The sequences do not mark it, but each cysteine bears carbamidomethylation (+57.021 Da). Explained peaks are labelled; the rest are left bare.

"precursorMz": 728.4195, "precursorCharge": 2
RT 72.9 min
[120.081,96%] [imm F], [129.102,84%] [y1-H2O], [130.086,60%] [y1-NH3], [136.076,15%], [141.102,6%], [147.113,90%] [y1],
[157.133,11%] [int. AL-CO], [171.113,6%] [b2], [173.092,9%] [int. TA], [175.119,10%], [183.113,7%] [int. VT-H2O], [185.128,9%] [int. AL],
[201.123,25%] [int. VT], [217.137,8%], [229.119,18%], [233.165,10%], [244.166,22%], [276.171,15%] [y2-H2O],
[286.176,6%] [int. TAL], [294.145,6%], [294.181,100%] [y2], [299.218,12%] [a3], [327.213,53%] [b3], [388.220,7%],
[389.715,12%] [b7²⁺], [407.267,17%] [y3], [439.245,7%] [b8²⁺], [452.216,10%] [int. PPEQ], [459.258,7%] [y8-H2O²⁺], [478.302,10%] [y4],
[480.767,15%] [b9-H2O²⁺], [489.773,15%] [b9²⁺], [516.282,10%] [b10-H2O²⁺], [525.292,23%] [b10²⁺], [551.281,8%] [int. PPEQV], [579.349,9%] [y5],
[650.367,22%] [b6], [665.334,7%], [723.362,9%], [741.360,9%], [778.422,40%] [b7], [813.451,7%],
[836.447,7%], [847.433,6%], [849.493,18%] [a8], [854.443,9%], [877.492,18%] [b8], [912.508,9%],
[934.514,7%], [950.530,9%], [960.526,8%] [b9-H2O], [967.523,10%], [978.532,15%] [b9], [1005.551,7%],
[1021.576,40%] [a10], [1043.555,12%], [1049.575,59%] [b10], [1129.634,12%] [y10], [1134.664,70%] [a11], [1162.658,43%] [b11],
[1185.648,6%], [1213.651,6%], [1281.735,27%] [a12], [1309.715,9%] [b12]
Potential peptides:
  LGRPPEQVTALFK - 99%
Monoisotopic mass: 1454.8245 Da
Share of listed intensity explained: 83%
Taxon: Proteus mirabilis

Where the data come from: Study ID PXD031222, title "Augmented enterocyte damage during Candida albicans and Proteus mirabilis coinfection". Species listed for the study: Candida albicans and Proteus mirabilis HI4320. Sample details: strain: HI4320; medium: KBM cell culture medium; treatment: none (unconditioned medium); time: 5 h. The digest was prepared with trypsin. The experiment used Q Exactive HF as its mass spectrometer.